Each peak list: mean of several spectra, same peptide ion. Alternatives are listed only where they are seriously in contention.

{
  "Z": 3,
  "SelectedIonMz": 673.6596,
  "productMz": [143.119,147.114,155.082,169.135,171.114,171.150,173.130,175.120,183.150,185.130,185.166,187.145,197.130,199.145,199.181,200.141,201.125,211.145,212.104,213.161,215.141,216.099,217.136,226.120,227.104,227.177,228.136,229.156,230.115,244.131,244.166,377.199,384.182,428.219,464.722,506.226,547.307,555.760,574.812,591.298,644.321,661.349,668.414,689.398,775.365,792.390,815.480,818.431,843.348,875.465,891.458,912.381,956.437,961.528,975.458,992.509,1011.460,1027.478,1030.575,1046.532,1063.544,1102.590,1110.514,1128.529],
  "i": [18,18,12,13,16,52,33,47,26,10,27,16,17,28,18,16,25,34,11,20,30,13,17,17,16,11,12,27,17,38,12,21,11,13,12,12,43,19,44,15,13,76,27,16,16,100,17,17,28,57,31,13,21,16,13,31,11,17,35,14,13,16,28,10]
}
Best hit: VVGDHM[Oxidation]GMLATVMNGLAMR 0.55; alternatively VVGDHMGM[Oxidation]LATVMNGLAMR 0.45
Protein: Uridylate kinase (pyrH, P0A7E9) | Organism: Escherichia coli
Ion assignments (best match): int. GL-CO at 143.119, int. GL at 171.114, a(2)+ at 171.150, int. TV-CO at 173.130, y(1)+ at 175.120, int. LA at 185.130, b(2)+ at 199.145, int. TV at 201.125, y(3)+ at 377.199, y(5)+ at 547.307, b(11)-H2O++ at 555.760, b(6)-CH4SO+ at 591.298, y(6)-NH3+ at 644.321, y(6)+ at 661.349, y(7)-NH3+ at 775.365, y(7)+ at 792.390, b(8)+ at 843.348, y(8)+ at 891.458, b(9)+ at 956.437, y(9)+ at 992.509, b(10)+ at 1027.478, y(10)+ at 1063.544, b(11)-H2O+ at 1110.514, b(11)+ at 1128.529

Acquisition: The sample was taken from Escherichia coli. Fragmented using HCD.